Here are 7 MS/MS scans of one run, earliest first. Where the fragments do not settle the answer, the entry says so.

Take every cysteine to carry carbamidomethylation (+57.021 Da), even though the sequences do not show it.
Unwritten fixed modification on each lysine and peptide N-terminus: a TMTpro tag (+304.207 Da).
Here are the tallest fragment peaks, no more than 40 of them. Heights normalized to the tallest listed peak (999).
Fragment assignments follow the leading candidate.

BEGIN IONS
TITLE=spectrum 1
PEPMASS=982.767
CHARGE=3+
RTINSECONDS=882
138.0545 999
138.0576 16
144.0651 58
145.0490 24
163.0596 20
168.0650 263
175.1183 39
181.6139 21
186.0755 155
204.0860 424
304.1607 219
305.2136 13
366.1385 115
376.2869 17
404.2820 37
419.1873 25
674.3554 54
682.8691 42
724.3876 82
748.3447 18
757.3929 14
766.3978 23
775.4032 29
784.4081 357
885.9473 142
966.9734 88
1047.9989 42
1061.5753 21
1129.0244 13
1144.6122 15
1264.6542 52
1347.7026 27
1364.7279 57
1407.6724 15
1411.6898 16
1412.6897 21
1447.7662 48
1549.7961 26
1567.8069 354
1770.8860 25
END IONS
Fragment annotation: 138.0545 [ox HexNAc fragment], 204.0860 [ox HexNAc], 784.4081 [Y1 2+], 1567.8069 [Y1], 168.0650 [ox HexNAc-2H2O], 304.1607 [y2], 186.0755 [ox HexNAc-H2O], 885.9473 [Y2 2+], 366.1385 [ox HexHexNAc], 966.9734 [Y3 2+], 144.0651 [ox HexNAc fragment], 1364.7279 [Y0], 682.8691 [Y0 2+], 1047.9989 [Y4 2+], 175.1183 [y1], 404.2820 [b1], 419.1873 [y3], 1770.8860 [Y2], 1061.5753 [b7], 748.3447 [y6], 376.2869 [a1], 1129.0244 [Y5 2+], 305.2136 [tag ion]
Interpretation: VN[Glycan:HexNAc3Hex6]VTVEDER 90%
Calculated monoisotopic mass: 2945.2819 Da
Explained intensity: 88%
Species: Homo sapiens

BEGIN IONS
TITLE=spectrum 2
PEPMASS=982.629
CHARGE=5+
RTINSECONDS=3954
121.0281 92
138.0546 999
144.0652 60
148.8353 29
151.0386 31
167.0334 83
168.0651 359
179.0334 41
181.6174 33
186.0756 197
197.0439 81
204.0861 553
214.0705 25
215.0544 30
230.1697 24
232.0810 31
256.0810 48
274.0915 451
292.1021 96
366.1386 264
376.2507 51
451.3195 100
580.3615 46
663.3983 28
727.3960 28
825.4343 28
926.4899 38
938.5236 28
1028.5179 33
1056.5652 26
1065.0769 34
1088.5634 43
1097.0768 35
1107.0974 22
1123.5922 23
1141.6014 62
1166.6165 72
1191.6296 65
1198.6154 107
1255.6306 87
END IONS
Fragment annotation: 138.0546 [ox HexNAc fragment], 204.0861 [ox HexNAc], 274.0915 [ox NeuAc-H2O], 168.0651 [ox HexNAc-2H2O], 366.1386 [ox HexHexNAc], 186.0756 [ox HexNAc-H2O], 1198.6154 [Y1 2+], 451.3195 [y1], 292.1021 [ox NeuAc], 1255.6306 [y8], 1191.6296 [y8-CH4SO], 144.0652 [ox HexNAc fragment], 376.2507 [b1], 580.3615 [y2], 926.4899 [y5], 1097.0768 [Y0 2+], 727.3960 [y3], 938.5236 [b6], 825.4343 [b5], 663.3983 [y3-CH4SO]
Interpretation: AFNSTLPTMAQM[Oxidation]EK with an N-glycan of about 2716 Da, composition not settled 90%

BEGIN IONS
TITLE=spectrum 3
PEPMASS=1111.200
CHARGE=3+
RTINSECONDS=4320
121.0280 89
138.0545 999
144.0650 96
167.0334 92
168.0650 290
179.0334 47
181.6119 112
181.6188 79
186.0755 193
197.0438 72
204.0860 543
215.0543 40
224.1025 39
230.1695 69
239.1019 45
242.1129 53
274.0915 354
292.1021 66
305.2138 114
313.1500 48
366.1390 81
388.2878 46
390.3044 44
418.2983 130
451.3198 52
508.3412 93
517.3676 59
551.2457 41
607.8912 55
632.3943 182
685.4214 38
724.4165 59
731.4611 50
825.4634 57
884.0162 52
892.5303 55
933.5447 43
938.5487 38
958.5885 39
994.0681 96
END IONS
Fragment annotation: none made
Interpretation: unknown

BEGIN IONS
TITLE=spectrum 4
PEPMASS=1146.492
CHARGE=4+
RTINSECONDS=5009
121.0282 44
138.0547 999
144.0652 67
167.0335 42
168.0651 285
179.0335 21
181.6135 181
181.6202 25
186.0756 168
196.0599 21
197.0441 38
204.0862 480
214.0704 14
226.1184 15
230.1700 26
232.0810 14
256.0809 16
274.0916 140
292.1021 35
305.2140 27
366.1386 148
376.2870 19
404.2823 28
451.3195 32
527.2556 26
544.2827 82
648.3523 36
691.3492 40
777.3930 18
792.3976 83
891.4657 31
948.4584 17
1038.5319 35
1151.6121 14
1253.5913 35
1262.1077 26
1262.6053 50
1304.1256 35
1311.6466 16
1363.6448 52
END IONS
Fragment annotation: 138.0547 [ox HexNAc fragment], 204.0862 [ox HexNAc], 168.0651 [ox HexNAc-2H2O], 186.0756 [ox HexNAc-H2O], 366.1386 [ox HexHexNAc], 274.0916 [ox NeuAc-H2O], 792.3976 [y7], 544.2827 [y5], 144.0652 [ox HexNAc fragment], 1363.6448 [Y1 2+], 1262.6053 [Y0 2+ isotope], 691.3492 [y6], 648.3523 [b3], 1038.5319 [y9], 292.1021 [ox NeuAc], 891.4657 [y8], 404.2823 [b1], 305.2140 [tag ion], 527.2556 [y5-NH3], 1262.1077 [Y0 2+], 376.2870 [a1], 777.3930 [b4], 948.4584 [b6], 1311.6466 [y11], 226.1184 [internal PQ], 1151.6121 [y10]
Interpretation: VEDEGNYTCLFVTFPQGSR plus an N-glycan near 2060 Da; its composition is open 90%

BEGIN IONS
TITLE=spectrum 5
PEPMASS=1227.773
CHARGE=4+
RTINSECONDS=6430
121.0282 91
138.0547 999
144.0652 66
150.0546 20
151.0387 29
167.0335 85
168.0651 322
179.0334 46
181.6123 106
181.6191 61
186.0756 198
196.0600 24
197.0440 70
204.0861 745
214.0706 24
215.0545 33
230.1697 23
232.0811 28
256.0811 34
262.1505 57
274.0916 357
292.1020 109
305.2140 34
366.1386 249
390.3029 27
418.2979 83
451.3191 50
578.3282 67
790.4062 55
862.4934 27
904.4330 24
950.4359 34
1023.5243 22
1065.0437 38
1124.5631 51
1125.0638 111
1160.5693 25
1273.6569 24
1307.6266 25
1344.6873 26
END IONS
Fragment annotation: none made
Interpretation: no confident match

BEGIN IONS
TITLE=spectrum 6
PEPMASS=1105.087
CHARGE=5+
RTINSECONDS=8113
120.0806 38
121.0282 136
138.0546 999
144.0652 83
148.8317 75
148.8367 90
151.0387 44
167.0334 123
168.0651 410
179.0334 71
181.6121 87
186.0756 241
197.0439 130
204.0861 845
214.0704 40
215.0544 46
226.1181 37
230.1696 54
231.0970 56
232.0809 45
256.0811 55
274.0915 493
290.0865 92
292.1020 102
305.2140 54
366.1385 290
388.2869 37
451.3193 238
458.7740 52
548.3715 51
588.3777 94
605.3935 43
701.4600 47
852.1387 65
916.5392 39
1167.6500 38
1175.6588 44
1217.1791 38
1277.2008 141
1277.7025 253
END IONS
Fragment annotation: 138.0546 [ox HexNAc fragment], 204.0861 [ox HexNAc], 274.0915 [ox NeuAc-H2O], 168.0651 [ox HexNAc-2H2O], 366.1385 [ox HexHexNAc], 1277.7025 [Y1 2+ isotope], 186.0756 [ox HexNAc-H2O], 451.3193 [y1], 1277.2008 [Y1 2+], 292.1020 [ox NeuAc], 588.3777 [y2], 144.0652 [ox HexNAc fragment], 231.0970 [internal TE], 305.2140 [tag ion], 701.4600 [y3], 1175.6588 [Y0 2+], 120.0806 [immonium F]
Interpretation: GLGFNLTELAEAEIHK plus an N-glycan near 3171 Da; its composition is open 90%

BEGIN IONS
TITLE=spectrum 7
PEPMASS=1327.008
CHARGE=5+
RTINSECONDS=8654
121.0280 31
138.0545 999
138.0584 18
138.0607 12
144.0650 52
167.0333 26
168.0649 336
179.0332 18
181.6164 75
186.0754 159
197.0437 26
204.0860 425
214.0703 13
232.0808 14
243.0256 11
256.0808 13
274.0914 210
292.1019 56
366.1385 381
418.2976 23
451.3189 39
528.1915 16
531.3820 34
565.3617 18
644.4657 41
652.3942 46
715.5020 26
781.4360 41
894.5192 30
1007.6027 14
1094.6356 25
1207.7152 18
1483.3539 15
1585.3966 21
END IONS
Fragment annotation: none made
Interpretation: not identified

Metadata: The sample was sourced from Homo sapiens. Experimental condition: strain: RPE1; material: cells; tmt mix: wild type and Cdh1 mutant, barasertib and untreated. Cleavage enzyme: trypsin. The instrument in this experiment was Orbitrap Eclipse; ions were fragmented by HCD.